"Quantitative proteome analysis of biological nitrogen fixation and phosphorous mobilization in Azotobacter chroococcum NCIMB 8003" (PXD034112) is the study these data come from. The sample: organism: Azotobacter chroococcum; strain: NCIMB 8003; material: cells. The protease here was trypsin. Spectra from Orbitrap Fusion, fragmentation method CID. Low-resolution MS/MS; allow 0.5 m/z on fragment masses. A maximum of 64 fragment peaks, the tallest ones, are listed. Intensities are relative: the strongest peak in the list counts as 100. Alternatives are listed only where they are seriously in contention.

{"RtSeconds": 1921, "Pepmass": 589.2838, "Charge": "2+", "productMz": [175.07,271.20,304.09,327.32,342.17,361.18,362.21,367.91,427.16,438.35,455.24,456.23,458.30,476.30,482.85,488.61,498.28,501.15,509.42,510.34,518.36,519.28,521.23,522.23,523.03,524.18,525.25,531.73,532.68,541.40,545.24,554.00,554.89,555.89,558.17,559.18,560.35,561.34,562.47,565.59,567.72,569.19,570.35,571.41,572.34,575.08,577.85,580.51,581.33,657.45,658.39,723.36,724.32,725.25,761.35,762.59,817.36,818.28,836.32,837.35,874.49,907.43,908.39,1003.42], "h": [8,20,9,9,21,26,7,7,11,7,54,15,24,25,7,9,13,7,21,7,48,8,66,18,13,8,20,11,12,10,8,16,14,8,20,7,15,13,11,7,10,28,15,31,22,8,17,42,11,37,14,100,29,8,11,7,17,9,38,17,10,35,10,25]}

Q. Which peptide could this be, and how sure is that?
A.
* AAQALMAC[Carbamidomethyl]GER 0.99

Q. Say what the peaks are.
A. 175.07 [y1]; 304.09 [y2]; 361.18 [y3]; 521.23 [y4]; 723.36 [y6]; 836.32 [y7]; 907.43 [y8]; 518.36 [y9^2]; 554.00 [y10^2]; 271.20 [b3]; 342.17 [b4]; 455.24 [b5]; 657.45 [b7]; 817.36 [b8]; 874.49 [b9]; 1003.42 [b10]; 575.08 [y5-NH3]; 438.35 [b5-NH3]; 569.19 [b6-NH3]; 580.51 [p-H2O^2]; 456.23 [b5 13C]; 522.23 [y4 13C]; 658.39 [b7 13C]; 724.32 [y6 13C]; 818.28 [b8 13C]; 837.35 [y7 13C]; 908.39 [y8 13C]

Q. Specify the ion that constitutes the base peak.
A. You are looking at y6 at m/z 723.36, which corresponds to the last 6 residues (MACGER), charge 1+.

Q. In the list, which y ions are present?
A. y1, y2, y3, y4, y6, y7, y8, y9 and y10.

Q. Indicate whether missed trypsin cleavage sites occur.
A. No missed cleavages.